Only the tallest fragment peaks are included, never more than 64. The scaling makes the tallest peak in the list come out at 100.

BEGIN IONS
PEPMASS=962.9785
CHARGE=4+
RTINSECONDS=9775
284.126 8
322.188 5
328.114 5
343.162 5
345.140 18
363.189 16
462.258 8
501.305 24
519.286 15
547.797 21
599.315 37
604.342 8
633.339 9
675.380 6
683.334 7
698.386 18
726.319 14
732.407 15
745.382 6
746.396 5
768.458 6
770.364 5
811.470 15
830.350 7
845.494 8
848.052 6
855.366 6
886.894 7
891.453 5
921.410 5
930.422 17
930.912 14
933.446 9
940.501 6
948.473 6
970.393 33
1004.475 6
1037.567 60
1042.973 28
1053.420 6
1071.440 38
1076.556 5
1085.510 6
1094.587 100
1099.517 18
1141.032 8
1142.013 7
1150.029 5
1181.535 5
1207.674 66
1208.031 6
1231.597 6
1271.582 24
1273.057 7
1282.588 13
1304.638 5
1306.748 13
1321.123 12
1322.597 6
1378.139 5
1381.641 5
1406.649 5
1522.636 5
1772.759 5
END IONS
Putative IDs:
1. YRYQDEDTPPQEHISPQITNEVIGPELVHVSEK with an M+1 precursor (0.90)
Mods: none; Bonds covered: 21 of 32; Organism: Homo sapiens; Order taken from the database: Y1-D5, P9-E12, P16-Q17, N20-E21, S31-K33
Ions assigned:
- int(GPE), 284.126
- int(NEV), 343.162
- int(TNE), 345.140
- y3, 363.189
- y4, 462.258
- y9++, 519.286
- y10++, 547.797
- y5, 599.315
- y11++, 604.342
- int(PELVHV), 675.380
- int(PQITNE), 683.334
- y6, 698.386
- b5, 726.319
- y7, 811.470
- b13++, 830.350
- b21+++, 848.052
- b6, 855.366
- b14++, 886.894
- b15-H2O++, 921.410
- b15++, 930.422
- y8, 940.501
- b7, 970.393
- y9, 1037.567
- b17++, 1042.973
- b8-H2O, 1053.420
- b8, 1071.440
- y10, 1094.587
- b18++, 1099.517
- b19-H2O++, 1141.032
- b19++, 1150.029
- y11, 1207.674
- b21++, 1271.582
- y12, 1306.748
- b22++, 1321.123
- b12, 1522.636

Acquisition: Sample species: Homo sapiens. The sample: material: cell line; strain: CAOV3. The protein sample was treated with trypsin for digestion. Ion dissociation was performed by HCD.